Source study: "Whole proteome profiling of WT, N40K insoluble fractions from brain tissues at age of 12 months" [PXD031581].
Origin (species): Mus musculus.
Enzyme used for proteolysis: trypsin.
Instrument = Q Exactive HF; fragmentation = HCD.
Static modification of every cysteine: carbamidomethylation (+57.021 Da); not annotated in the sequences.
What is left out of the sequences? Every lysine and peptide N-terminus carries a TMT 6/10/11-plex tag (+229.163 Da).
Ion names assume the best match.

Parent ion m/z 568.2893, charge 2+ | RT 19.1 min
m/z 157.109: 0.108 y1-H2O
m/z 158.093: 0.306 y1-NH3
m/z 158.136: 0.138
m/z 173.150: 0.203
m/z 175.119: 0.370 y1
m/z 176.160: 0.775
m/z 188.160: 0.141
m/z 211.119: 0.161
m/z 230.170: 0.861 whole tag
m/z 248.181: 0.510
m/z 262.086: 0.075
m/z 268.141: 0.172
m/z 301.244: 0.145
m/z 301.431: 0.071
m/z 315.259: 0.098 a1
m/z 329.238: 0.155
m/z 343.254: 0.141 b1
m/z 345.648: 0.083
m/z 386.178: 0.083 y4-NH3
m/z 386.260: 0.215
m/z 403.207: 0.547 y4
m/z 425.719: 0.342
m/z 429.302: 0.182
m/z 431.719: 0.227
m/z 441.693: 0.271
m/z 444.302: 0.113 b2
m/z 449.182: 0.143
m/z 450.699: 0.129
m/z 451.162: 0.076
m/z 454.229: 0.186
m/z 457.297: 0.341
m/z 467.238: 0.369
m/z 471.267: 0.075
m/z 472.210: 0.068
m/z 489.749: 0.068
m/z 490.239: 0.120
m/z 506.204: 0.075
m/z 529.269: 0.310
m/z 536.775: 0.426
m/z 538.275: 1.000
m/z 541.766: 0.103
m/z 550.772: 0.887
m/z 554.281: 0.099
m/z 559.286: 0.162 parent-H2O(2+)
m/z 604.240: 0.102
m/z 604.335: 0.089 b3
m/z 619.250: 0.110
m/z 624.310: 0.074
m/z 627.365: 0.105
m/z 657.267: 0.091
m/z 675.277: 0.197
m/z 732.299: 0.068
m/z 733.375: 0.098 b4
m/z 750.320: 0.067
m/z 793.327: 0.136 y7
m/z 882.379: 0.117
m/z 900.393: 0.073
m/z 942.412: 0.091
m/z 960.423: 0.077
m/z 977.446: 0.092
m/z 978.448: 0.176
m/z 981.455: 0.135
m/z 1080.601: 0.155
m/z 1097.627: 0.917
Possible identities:
1. LTCENGGR (98%)
PTMs: only the fixed ones
Elemental formula: C42[13C]4H79N14[15N]O16S
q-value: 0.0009
Protein match: Low-density lipoprotein receptor-related protein 1B (Lrp1b, Q9JI18)
Protein positions: 4219-4226
Organism: Mus musculus
Measured neutral mass: 1134.564 Da
Residues the ladder does not order: N5-G7